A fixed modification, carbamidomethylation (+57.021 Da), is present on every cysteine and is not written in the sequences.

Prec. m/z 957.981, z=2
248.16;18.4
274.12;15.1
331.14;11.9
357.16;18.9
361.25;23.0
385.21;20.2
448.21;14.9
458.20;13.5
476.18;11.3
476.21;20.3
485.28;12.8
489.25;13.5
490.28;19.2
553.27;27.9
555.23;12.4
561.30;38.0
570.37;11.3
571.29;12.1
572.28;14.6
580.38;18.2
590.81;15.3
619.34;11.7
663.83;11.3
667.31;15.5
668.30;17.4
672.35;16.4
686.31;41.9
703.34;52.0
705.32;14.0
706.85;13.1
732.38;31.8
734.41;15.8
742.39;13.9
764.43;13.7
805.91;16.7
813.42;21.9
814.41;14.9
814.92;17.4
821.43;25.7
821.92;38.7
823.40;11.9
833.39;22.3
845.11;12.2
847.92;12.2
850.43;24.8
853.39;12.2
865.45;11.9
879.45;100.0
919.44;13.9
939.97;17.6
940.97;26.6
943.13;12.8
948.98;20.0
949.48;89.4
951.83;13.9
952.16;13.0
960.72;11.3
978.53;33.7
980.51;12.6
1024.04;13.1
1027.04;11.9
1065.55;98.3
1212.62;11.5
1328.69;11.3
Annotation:
248.16  y2 +TK
361.25  y3 +I
490.28  y4 +E
732.38  y6 +NQ
879.45  y7 +F
978.53  y8 +V
1065.55  y9 +S
1212.62  y10 +F
663.83  y11++ +N
821.43  y14++ +TTL
274.12  b2 +WS
476.21  b4 +TT
703.34  b6 +LN
357.16  b3-H2O
458.20  b4-H2O
571.29  b5-H2O
686.31  b6-NH3
833.39  b7-NH3
919.44  b8-H2O
448.21  a4
948.98  precursor-H2O++
949.48  precursor-NH3++
Possible peptides:
#1 WSTTLNFSVFNQEITK, firm
PTMs: none | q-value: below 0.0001 | Order taken from the database: W1-S2, N11-Q12, T15-K16

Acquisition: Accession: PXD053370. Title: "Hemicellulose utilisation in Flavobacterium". This one is from Flavobacterium sp. F52. Conditions of this sample: strain: DSM2064 (UW101); material: whole cells; medium: minimal A medium with xyloglucan. The protease here was trypsin. Data acquired on Orbitrap Fusion.